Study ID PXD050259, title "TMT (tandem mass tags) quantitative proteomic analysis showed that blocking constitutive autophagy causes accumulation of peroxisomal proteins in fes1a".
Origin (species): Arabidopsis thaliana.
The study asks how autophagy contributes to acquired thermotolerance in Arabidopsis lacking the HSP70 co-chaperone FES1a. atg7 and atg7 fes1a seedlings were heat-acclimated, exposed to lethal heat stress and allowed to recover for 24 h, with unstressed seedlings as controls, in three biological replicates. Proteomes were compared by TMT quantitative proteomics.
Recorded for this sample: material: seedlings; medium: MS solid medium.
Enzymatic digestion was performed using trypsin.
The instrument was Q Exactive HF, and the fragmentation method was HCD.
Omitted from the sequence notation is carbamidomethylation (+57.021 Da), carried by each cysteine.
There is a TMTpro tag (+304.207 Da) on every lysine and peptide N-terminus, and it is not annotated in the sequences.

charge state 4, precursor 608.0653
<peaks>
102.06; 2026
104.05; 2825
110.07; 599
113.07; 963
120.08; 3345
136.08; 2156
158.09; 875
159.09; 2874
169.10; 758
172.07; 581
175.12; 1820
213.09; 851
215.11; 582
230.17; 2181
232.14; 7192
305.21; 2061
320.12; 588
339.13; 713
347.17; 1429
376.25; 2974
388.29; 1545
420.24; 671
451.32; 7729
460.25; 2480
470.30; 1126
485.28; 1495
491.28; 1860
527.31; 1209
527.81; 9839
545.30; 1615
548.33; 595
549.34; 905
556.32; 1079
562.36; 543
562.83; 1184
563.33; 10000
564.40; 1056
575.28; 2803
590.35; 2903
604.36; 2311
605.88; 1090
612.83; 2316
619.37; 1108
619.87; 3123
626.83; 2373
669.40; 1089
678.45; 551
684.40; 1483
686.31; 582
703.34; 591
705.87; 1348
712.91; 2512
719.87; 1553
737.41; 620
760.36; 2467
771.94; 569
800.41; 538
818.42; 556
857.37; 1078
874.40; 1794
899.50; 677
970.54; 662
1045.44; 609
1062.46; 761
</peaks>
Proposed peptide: AMKDAIEGMNGQDLDGR
How sure: 99%
Modifications: only the fixed ones
Monoisotopic mass: 2428.2336 Da
Error: -0.6 ppm
Intensity explained: 54%
Backbone bonds with an ion: 15 of 16
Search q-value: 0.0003
Neutral mass: 2428.232 Da
Labelled peaks: [(175.12, "y1"), (232.14, "y2"), (347.17, "y3"), (460.25, "y4"), (575.28, "y5"), (703.34, "y6"), (760.36, "y7"), (874.40, "y8"), (1062.46, "y10"), (376.25, "b1"), (470.30, "b3²⁺"), (527.81, "b4²⁺"), (563.33, "b5²⁺"), (619.87, "b6²⁺"), (684.40, "b7²⁺"), (712.91, "b8²⁺"), (158.09, "y1-NH3"), (215.11, "y2-NH3"), (686.31, "y6-NH3"), (857.37, "y8-NH3"), (1045.44, "y10-NH3"), (172.07, "NG internal"), (548.33, "KD internal"), (619.37, "KDA internal"), (102.06, "E immonium"), (104.05, "M immonium"), (305.21, "intact tag")]